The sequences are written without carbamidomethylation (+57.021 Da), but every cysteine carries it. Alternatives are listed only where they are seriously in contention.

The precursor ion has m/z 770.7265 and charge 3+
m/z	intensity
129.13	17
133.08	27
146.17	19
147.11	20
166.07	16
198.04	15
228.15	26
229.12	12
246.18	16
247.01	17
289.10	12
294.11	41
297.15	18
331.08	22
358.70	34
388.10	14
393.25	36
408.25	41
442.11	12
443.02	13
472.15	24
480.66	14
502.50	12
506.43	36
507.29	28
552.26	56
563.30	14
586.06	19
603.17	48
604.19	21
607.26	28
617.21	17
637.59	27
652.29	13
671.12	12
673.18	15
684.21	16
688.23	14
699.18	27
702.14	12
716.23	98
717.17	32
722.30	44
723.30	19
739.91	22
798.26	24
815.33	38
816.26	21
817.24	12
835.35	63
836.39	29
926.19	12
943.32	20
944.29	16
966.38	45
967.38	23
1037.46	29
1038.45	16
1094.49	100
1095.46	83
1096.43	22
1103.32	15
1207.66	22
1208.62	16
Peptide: VM(ox)QNNIVQCLGAMLDTIVFK
Probability: 99%
Modified residues: oxidation on M2; Chemical formula: C100H168N26O30S3; Calculated mass: 2309.1582 Da; Error: -0.2 ppm; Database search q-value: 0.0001; Protein: 26S proteasome non-ATPase regulatory subunit 14 (Rpn11, Q9V3H2); Order not fixed by the main ion series: V1-M2, Q3-N5
Peak assignments:
147.11  y1
294.11  y2
393.25  y3
506.43  y4
607.26  y5
722.30  y6
835.35  y7
966.38  y8
1037.46  y9
1094.49  y10
1207.66  y11
684.21  y12^2
247.01  b2
603.17  b5
716.23  b6
358.70  b6^2
815.33  b7
408.25  b7^2
943.32  b8
1103.32  b9
552.26  b9^2
673.18  b12^2
699.18  b6-NH3
688.23  a6
472.15  b4-NH3 or b8^2
798.26  b7-NH3 or y14^2
717.17  b6 iso1
723.30  y6 iso1
816.26  b7 iso1
836.39  y7 iso1
967.38  y8 iso1
1038.45  y9 iso1
1095.46  y10 iso1
1208.62  y11 iso1

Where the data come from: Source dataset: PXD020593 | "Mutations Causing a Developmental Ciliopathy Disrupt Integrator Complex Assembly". The study's record names Drosophila melanogaster and Homo sapiens. Sample conditions: strain: S2. Enzyme used for proteolysis: trypsin. The data come from Orbitrap Fusion. Fragment tolerance: 0.5 m/z.